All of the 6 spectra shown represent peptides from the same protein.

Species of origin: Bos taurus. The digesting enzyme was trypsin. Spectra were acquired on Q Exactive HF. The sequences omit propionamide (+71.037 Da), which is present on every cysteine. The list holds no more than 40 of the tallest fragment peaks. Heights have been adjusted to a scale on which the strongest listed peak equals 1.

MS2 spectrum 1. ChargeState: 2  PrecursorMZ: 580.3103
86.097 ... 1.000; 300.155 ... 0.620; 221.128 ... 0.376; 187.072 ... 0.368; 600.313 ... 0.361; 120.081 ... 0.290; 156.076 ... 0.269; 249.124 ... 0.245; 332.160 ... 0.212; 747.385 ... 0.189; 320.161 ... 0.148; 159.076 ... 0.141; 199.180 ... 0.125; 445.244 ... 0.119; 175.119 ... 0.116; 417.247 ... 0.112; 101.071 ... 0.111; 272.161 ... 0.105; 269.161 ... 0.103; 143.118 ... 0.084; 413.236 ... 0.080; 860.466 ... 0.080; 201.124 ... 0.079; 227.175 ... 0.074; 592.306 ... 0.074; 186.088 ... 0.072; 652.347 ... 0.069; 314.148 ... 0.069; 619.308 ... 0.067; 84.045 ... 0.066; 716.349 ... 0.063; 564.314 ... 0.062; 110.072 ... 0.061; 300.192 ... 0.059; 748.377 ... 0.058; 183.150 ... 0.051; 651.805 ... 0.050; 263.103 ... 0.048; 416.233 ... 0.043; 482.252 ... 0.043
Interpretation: DALLFPSFIH
Estimated probability: 99%
Peak identities:
ion	m/z
y1 +H	156.076
y2 +I	269.161
y3 +F	416.233
y5 +PS	600.313
y6 +F	747.385
y7 +L	860.466
b2 +DA	187.072
b3 +L	300.155
b4 +L	413.236
a2	159.076
a3	272.161
internal LL-CO	199.180
internal LL	227.175
internal FPS-H2O	314.148
internal FPS	332.160
internal LFPS	445.244
L/I immonium	86.097
H immonium	110.072
F immonium	120.081

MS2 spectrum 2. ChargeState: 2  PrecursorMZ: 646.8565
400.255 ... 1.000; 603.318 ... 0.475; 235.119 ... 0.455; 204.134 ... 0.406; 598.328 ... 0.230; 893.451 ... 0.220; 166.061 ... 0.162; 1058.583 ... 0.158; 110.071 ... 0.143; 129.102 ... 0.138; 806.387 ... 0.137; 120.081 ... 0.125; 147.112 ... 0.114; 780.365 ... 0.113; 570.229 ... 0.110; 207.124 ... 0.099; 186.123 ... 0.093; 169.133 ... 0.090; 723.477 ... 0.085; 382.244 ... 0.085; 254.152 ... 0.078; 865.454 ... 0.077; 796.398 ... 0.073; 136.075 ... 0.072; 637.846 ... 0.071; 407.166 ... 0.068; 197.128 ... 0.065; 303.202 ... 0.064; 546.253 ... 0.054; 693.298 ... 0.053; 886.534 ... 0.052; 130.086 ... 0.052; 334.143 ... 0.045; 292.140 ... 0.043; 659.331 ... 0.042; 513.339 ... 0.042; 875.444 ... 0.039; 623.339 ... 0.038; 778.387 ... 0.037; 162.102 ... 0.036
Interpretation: PHGDYPLIPVGK
Estimated probability: 99%
Peak identities:
ion	m/z
y1 +K	147.112
y2 +G	204.134
y3 +V	303.202
y4 +P	400.255
y5 +I	513.339
y7 +PL	723.477
y8 +Y	886.534
y10 +GD	1058.583
y11++ +H	598.328
b2 +PH	235.119
b3 +G	292.140
b4 +D	407.166
b5 +Y	570.229
b6++ +P	334.143
b7 +L	780.365
b8 +I	893.451
y1-H2O	129.102
y1-NH3	130.086
y2-H2O	186.123
y4-H2O	382.244
b8-H2O	875.444
a2	207.124
a8	865.454
prec-H2O++	637.846
internal PV-CO	169.133
internal PV	197.128
internal PVG	254.152
H immonium	110.071
Y immonium	136.075

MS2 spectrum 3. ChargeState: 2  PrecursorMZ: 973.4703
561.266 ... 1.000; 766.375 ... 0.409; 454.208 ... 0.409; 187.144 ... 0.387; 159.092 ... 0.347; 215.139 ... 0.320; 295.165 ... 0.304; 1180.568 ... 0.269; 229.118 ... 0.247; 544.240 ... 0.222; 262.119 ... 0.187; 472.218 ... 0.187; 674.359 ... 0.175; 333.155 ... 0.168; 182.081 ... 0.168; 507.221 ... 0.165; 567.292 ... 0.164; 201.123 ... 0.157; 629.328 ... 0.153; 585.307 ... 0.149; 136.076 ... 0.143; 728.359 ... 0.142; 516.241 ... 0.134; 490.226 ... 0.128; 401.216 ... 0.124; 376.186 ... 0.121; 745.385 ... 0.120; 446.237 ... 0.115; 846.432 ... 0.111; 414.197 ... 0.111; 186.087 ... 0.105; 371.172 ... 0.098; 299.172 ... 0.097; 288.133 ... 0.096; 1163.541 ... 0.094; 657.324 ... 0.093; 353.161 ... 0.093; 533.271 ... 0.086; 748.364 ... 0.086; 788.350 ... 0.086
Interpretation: DLFNAIATGNYPSWTLY
Estimated probability: 99%
Peak identities:
ion	m/z
y1 +Y	182.081
y2 +L	295.165
y6	766.375
b2 +DL	229.118
b3 +F	376.186
b4 +N	490.226
b5 +A	561.266
b6 +I	674.359
b7 +A	745.385
b8 +T	846.432
b11 +GNY	1180.568
y6-H2O	748.364
b4-H2O	472.218
b5-NH3	544.240
b6-NH3	657.324
b7-NH3	728.359
b11-NH3	1163.541
a2	201.123
a5	533.271
internal NA	186.087
internal TL-CO	187.144
internal TL	215.139
internal FN	262.119
internal WT	288.133
internal NAI	299.172
internal FNA	333.155
internal PSW-H2O	353.161
internal PSW	371.172
internal WTL	401.216
internal LFNA	446.237
Y immonium	136.076
W immonium	159.092

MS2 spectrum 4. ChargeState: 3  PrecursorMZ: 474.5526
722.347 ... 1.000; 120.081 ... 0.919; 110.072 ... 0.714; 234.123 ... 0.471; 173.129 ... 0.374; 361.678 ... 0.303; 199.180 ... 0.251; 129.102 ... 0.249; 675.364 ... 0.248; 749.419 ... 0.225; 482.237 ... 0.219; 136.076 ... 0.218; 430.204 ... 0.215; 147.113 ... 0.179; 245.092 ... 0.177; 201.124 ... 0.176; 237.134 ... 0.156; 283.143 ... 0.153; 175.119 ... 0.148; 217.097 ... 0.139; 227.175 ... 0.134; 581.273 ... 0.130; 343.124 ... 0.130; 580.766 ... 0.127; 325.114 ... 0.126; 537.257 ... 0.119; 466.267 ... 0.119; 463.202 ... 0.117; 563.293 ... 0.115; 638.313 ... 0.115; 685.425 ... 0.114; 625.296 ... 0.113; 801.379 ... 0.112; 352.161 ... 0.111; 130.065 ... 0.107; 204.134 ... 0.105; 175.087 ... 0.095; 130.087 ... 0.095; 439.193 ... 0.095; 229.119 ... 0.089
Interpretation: NFSDVHPE(+14.02)YGSR
Estimated probability: 90%
Peak identities:
ion	m/z
y1 +R	175.119
y4 +YGS	482.237
y5 +E(+14.02)	625.296
y6 +P	722.347
y6++	361.678
y7++ +H	430.204
y9++ +DV	537.257
y10++ +S	580.766
b2-NH3	245.092
a2	234.123
internal VH	237.134
internal DVH	352.161
internal SDVH	439.193
H immonium	110.072
F immonium	120.081
Y immonium	136.076
y10++ iso1	581.273

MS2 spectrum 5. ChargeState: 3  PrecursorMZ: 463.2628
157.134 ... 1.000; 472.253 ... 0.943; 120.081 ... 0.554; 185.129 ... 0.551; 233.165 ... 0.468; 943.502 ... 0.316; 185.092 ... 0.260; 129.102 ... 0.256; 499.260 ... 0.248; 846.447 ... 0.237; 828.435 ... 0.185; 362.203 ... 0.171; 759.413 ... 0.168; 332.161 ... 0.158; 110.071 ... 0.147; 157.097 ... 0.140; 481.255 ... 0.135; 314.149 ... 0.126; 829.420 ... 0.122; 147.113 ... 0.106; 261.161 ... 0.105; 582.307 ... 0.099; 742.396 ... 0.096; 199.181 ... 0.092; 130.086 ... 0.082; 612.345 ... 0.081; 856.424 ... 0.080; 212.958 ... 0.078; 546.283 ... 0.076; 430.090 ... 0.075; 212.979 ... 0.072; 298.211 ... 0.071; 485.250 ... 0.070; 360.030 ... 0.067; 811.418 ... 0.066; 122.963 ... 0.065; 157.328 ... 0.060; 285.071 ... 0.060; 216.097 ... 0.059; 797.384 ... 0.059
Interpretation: ALLFPSFIHSQK
Estimated probability: 99%
Peak identities:
ion	m/z
y1 +K	147.113
y3 +SQ	362.203
y4 +H	499.260
y5 +I	612.345
y6 +F	759.413
y7 +S	846.447
y8 +P	943.502
y8++	472.253
b2 +AL	185.129
b3 +L	298.211
y1-H2O	129.102
y1-NH3	130.086
y4-H2O	481.255
y7-H2O	828.435
y7-NH3	829.420
a2	157.134
internal PS-CO	157.097
internal PS	185.092
internal SQ	216.097
internal LF-CO	233.165
internal LF	261.161
internal FPS-H2O	314.149
internal FPS	332.161
internal SFIH	485.250
internal PSFIH	582.307
H immonium	110.071
F immonium	120.081

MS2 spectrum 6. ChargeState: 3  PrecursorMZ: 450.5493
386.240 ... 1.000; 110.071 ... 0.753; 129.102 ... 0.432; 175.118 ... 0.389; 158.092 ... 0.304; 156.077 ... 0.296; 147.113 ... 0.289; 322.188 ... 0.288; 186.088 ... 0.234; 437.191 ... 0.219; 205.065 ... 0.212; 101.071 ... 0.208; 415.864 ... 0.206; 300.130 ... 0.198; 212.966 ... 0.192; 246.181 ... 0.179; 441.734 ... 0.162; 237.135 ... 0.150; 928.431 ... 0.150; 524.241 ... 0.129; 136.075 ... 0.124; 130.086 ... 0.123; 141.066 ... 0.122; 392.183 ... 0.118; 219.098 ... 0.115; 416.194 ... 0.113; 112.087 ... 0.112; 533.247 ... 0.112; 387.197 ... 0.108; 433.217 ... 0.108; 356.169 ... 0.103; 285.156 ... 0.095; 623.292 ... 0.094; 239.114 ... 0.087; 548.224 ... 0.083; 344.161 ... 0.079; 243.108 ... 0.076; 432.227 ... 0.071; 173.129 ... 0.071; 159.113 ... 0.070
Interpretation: NAVHTYVQHGSH
Estimated probability: 99%
Peak identities:
ion	m/z
y1 +H	156.077
y2 +S	243.108
y3 +G	300.130
y4 +H	437.191
y4++	219.098
y8	928.431
y9++ +H	533.247
b2 +NA	186.088
b3 +V	285.156
y5-NH3	548.224
y9-H2O++	524.241
a2	158.092
Q immonium	101.071
H immonium	110.071
Y immonium	136.075

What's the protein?
Catalase (CAT, P00432).

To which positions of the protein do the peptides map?
DALLFPSFIH (157-166), ALLFPSFIHSQK (158-169), DLFNAIATGNYPSWTLY (264-280), PHGDYPLIPVGK (304-315), NFSDVHPEYGSR (481-492), NAVHTYVQHGSH (507-518).

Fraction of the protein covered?
66 of 527 residues, which is 13%.